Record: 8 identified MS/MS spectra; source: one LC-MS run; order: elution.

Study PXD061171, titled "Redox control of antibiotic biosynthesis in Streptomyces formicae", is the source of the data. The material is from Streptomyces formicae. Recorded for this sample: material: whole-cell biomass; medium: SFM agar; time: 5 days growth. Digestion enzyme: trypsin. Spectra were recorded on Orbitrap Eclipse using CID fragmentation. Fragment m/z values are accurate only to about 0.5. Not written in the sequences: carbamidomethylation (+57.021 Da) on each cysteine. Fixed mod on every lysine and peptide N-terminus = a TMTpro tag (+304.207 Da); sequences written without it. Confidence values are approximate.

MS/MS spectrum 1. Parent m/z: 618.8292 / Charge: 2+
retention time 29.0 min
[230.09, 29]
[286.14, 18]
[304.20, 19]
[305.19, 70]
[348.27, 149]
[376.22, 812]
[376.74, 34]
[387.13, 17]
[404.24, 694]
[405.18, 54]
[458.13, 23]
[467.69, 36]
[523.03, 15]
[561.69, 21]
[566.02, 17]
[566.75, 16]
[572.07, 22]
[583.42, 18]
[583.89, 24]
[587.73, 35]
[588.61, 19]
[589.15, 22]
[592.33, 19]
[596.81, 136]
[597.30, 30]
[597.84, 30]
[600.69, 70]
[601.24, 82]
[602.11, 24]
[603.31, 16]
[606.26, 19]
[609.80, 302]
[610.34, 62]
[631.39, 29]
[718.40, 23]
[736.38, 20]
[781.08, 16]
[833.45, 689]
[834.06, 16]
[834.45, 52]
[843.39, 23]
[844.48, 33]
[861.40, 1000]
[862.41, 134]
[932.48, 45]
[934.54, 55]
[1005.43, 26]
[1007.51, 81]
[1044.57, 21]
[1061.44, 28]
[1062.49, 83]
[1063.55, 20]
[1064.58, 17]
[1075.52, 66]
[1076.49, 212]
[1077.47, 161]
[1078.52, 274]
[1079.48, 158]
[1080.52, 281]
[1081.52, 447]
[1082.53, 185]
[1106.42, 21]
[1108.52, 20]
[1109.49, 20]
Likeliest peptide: APGTSDTQR - 0.99
Bonds covered: 6 of 8 | Precursor neutral mass: 1235.644 Da
Peak identities:
348.27 a(1)
376.22 b(1)
404.24 y(3)
405.18 y(3) 13C
609.80 p-H2O 2+
631.39 b(4)
718.40 b(5)
833.45 b(6)
843.39 y(8)-H2O
844.48 y(8)-NH3
861.40 y(8)
862.41 y(8) 13C
934.54 b(7)
1044.57 b(8)-H2O
1062.49 b(8)
1063.55 b(8) 13C

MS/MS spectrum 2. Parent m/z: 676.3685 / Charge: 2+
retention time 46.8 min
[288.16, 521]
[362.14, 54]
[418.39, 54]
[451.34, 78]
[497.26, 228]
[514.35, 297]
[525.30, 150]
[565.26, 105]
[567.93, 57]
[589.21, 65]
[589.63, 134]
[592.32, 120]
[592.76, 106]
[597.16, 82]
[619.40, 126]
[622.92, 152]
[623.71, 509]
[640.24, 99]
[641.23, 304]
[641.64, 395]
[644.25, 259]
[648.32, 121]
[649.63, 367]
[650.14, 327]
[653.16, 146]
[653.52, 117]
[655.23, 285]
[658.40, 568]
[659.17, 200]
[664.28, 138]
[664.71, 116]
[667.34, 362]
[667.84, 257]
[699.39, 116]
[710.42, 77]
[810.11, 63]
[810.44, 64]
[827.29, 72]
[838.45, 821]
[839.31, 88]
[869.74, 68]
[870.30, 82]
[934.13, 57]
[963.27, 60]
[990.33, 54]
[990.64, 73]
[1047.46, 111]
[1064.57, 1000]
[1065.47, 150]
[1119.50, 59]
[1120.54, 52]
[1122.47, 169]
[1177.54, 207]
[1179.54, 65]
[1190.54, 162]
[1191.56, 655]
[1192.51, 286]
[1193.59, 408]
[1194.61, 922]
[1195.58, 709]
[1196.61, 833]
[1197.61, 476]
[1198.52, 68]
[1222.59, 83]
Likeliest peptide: GYQGQPELR - 0.99
Bonds covered: 7 of 8 | Precursor neutral mass: 1350.722 Da
Peak identities:
288.16 y(2)
362.14 b(1)
497.26 a(2) or y(4)-NH3
514.35 y(4)
525.30 b(2)
667.34 p-H2O 2+
699.39 y(6)
710.42 b(4)
838.45 b(5)
839.31 b(5) 13C
990.64 y(8)
1047.46 b(7)-NH3
1064.57 b(7)
1065.47 b(7) 13C
1177.54 b(8)

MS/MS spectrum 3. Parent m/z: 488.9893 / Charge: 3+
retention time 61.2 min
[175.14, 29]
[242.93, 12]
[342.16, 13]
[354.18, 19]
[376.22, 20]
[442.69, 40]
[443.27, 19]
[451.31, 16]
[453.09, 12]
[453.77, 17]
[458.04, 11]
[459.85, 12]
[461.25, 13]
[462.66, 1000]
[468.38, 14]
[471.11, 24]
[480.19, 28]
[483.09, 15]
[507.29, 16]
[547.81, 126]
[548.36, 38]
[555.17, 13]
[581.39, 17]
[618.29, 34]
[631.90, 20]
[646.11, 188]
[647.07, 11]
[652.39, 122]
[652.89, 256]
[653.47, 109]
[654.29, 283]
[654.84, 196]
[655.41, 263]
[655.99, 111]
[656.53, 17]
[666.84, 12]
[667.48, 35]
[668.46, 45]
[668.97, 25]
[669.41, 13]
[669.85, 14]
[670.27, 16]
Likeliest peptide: FKPIPVR - 0.90
Bonds covered: 2 of 6 | Precursor neutral mass: 1463.946 Da
Peak identities:
175.14 y(1)
547.81 b(4) 2+
646.11 b(6) 2+

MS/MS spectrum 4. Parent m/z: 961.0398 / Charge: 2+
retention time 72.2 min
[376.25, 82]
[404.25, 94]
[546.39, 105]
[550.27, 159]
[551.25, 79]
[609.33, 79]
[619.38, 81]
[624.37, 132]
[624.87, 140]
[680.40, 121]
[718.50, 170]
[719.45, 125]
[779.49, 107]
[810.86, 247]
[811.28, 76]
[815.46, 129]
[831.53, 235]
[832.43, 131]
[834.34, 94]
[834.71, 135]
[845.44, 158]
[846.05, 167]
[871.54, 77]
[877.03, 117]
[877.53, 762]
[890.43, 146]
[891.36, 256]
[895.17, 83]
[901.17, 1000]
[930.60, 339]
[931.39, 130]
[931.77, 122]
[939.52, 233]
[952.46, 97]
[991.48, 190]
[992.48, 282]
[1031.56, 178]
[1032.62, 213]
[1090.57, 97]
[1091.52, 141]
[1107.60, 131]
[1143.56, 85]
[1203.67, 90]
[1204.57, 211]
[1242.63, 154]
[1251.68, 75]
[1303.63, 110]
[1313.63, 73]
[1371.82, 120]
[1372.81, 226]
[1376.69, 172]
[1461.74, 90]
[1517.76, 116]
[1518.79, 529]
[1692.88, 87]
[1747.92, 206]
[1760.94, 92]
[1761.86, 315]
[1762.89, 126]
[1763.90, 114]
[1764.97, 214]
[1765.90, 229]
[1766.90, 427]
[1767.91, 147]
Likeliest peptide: VGGTVLVTPSGVPYDR - 0.90
Bonds covered: 7 of 15 | Precursor neutral mass: 1920.065 Da
Peak identities:
376.25 a(1)
404.25 b(1)
550.27 y(4)
619.38 b(4)
718.50 b(5)
831.53 b(6)
832.43 b(6) 13C
890.43 y(8)
930.60 b(7)
991.48 y(9)
1031.56 b(8)
1090.57 y(10)
1203.67 y(11)
1371.82 b(12)
1517.76 y(15)

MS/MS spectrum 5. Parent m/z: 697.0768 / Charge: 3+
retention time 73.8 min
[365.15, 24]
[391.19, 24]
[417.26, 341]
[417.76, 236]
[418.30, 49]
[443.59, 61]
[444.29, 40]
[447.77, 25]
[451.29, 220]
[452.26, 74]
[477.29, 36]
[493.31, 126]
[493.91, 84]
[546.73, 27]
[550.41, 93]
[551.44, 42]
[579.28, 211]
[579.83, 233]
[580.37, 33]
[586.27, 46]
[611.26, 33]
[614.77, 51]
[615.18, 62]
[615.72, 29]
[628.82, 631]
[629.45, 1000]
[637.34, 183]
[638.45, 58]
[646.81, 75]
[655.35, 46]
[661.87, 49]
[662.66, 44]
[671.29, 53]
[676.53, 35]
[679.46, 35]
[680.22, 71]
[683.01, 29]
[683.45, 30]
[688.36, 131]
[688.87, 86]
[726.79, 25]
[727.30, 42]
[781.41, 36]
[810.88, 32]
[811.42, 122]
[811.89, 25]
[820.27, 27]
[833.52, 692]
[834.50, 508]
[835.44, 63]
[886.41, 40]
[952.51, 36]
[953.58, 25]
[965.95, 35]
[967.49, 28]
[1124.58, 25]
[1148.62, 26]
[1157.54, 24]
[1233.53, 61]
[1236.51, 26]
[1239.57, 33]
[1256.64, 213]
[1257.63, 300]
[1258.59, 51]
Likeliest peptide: GEPQGLVDGVPVSVK - 0.90
Bonds covered: 7 of 14 | Precursor neutral mass: 2088.209 Da
Peak identities:
417.26 y(5) 2+
451.29 y(1)
452.26 y(1) 13C
493.31 b(7) 2+
550.41 y(2)
551.44 y(2) 13C
579.28 b(9) 2+
628.82 b(10) 2+
637.34 y(3)
638.45 y(3) 13C
688.36 a(4)
811.42 b(14)-H2O 2+ or b(14)-NH3 2+
833.52 y(5)
886.41 b(6)
967.49 b(7)-H2O
1157.54 b(9)
1256.64 b(10)

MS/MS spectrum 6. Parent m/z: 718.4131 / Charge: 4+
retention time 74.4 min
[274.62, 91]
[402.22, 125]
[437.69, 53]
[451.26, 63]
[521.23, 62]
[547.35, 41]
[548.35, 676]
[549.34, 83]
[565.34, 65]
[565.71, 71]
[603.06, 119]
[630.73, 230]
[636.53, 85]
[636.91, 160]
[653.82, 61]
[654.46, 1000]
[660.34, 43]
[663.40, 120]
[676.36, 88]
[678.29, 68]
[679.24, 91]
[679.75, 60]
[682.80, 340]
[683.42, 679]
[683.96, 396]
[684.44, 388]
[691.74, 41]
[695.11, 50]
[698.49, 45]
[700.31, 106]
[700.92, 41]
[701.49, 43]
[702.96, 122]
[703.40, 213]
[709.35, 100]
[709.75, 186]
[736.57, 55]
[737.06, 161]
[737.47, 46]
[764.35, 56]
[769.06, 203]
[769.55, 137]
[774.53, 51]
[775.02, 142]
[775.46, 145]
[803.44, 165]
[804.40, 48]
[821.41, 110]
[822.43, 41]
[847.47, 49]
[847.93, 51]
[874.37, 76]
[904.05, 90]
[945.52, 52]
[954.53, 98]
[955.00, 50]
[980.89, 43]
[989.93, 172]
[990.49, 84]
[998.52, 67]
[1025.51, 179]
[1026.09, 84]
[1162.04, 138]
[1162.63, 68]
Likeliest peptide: NLGKDEVTLDLTAAGTDPK - 0.99
Bonds covered: 11 of 18 | Precursor neutral mass: 2869.623 Da
Peak identities:
451.26 y(1)
548.35 y(2)
549.34 y(2) 13C
663.40 y(3)
682.80 b(7) 2+
703.40 y(11) 2+
764.35 y(4)
803.44 y(13) 2+ or y(5)-H2O
821.41 y(5)
822.43 y(5) 13C
847.47 b(10) 2+
904.05 b(11) 2+
954.53 b(12) 2+
989.93 b(13) 2+
1025.51 b(14) 2+
1162.04 b(17) 2+

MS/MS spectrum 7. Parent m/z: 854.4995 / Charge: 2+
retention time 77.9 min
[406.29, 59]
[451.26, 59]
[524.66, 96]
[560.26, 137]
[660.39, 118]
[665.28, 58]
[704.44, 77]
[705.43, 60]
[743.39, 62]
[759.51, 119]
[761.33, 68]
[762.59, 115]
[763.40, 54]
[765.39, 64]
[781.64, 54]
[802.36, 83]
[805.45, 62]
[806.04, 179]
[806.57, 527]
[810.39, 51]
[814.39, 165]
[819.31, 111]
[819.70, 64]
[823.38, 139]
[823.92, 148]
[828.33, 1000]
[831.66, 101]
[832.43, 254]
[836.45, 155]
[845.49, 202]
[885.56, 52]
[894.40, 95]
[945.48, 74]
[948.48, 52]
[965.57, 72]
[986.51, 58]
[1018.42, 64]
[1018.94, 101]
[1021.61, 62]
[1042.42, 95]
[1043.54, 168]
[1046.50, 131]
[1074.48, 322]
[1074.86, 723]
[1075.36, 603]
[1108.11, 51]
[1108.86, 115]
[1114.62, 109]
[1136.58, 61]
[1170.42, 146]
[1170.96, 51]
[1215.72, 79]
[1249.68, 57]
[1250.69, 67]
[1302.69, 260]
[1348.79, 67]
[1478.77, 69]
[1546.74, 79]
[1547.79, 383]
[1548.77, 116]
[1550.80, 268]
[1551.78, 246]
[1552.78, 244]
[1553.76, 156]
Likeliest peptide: TSTAGTAATALLLGR - 0.90
Bonds covered: 9 of 14 | Precursor neutral mass: 1706.984 Da
Peak identities:
406.29 b(1)
665.28 b(4)
704.44 b(5)-H2O
743.39 y(7)
805.45 b(6)-H2O
814.39 y(8)
823.38 b(6)
845.49 p-H2O 2+
885.56 y(9)
894.40 b(7)
948.48 b(8)-NH3
965.57 b(8)
986.51 y(10)
1043.54 y(11)
1114.62 y(12)
1215.72 y(13)
1250.69 b(11)
1302.69 y(14)

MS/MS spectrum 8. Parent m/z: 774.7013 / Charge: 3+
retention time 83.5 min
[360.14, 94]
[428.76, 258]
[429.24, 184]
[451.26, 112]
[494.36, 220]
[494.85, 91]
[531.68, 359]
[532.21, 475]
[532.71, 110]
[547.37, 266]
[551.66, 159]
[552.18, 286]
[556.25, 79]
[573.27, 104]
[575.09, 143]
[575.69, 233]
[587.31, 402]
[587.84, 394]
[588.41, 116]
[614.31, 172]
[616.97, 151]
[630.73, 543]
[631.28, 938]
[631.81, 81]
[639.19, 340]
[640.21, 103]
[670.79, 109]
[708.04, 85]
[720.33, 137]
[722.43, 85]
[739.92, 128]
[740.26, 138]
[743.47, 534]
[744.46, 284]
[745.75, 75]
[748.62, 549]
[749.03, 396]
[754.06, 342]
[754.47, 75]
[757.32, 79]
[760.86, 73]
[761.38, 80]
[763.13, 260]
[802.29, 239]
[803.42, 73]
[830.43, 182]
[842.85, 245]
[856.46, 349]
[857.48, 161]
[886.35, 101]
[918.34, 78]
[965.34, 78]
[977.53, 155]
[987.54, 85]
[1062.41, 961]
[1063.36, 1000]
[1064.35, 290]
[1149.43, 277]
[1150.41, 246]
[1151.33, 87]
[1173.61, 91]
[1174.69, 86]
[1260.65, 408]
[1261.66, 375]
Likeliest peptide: EIPVIMDASPYYSCCGR - 0.99
Bonds covered: 10 of 16 | Precursor neutral mass: 2321.082 Da
Peak identities:
531.68 y(8) 2+
547.37 b(2)
552.18 y(4)
575.69 y(9) 2+
587.31 b(8) 2+
631.28 b(9) 2+
639.19 y(5)
640.21 y(5) 13C
743.47 b(4)
744.46 b(4) 13C
761.38 b(11) 2+
802.29 y(6)
803.42 y(6) 13C
856.46 b(5)
857.48 b(5) 13C
965.34 y(7)
987.54 b(6)
1062.41 y(8)
1149.43 y(9)
1150.41 y(9) 13C
1173.61 b(8)
1260.65 b(9)
1261.66 b(9) 13C